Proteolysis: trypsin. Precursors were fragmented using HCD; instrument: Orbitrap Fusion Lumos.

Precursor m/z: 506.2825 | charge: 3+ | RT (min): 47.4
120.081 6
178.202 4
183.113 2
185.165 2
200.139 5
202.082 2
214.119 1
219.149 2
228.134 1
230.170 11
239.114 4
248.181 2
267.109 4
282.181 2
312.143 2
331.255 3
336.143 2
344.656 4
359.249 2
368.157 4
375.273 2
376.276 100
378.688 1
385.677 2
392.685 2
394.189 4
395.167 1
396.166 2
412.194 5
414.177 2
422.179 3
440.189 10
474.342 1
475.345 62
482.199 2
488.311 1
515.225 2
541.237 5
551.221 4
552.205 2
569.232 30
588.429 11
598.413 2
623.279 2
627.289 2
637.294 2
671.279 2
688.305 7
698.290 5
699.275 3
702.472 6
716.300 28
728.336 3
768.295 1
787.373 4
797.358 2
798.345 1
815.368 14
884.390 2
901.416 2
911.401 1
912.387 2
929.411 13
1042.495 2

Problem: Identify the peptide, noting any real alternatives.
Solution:
1. SNTHEFVNLVK[TMT6plex] (prob. 99%)

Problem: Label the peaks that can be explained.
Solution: 120.081: imm F; 200.139: int NL-CO; 202.082: b2; 214.119: int VN; 228.134: int NL; 230.170: whole tag; 239.114: int TH; 267.109: int HE; 359.249: y1-NH3; 368.157: int THE; 376.276: y1; 396.166: int HEF-H2O; 412.194: a4; 414.177: int HEF; 422.179: b4-H2O; 440.189: b4; 475.345: y2; 482.199: int NTHE; 515.225: int THEF; 541.237: a5; 551.221: b5-H2O; 552.205: b5-NH3; 569.232: b5; 588.429: y3; 688.305: a6; 698.290: b6-H2O; 699.275: b6-NH3; 702.472: y4; 716.300: b6; 787.373: a7; 797.358: b7-H2O; 798.345: b7-NH3; 815.368: b7; 901.416: a8; 911.401: b8-H2O; 912.387: b8-NH3; 929.411: b8; 1042.495: b9